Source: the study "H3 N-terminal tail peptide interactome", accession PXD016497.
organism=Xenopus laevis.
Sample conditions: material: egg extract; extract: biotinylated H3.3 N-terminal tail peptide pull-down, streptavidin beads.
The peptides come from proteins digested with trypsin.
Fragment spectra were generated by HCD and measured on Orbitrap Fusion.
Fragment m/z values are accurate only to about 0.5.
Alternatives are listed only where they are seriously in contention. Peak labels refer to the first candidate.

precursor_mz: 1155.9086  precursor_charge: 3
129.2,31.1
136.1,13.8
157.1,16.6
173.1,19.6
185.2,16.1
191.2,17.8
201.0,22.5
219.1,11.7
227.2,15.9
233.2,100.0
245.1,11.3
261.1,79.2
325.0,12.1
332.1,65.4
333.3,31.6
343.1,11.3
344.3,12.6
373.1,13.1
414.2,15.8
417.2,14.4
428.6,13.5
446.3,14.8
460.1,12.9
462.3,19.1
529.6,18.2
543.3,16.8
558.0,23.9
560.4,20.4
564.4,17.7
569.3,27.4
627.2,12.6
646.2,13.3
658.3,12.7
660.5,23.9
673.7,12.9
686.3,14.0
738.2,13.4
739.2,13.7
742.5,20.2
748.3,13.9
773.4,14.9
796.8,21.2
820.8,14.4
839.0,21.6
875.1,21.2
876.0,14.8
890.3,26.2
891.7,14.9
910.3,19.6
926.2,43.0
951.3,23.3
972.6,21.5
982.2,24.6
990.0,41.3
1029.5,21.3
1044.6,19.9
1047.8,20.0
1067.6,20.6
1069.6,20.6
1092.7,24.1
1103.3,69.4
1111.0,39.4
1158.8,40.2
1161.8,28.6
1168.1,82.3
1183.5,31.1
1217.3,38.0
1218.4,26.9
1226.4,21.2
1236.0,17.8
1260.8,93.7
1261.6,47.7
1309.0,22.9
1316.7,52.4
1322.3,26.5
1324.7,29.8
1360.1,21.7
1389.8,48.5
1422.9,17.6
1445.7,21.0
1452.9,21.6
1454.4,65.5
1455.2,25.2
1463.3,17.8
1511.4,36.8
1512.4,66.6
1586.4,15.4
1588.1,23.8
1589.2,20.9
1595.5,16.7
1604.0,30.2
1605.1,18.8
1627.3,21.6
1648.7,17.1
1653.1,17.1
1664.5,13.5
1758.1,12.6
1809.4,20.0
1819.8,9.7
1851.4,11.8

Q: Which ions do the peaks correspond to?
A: 462.3 y4; 748.3 y7 +GTQ; 1067.6 y9 +YR; 926.2 y15 2+; 990.0 y16 2+ +Q; 660.5 y16 3+; 1103.3 y18 2+ +LL; 1217.3 y20 2+ +VE; 1260.8 y21 2+ +S; 1324.7 y22 2+ +Q; 1511.4 y25 2+ +DEE; 261.1 b2 +FL; 332.1 b3 +A; 560.4 b5 +LD; 1360.1 b22 2+; 129.2 y1-H2O; 1158.8 y19-H2O 2+; 233.2 a2; 417.2 a4; 136.1 Y immonium

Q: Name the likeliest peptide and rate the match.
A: FLALDEEQSVELLQTYLQYDYRGTQESVK, probability 99%

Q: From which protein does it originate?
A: Nucleoporin NUP188 (nup188.S, A0A1L8F1N1), residues 80 to 108.

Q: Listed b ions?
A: b2, b3, b5 and b22.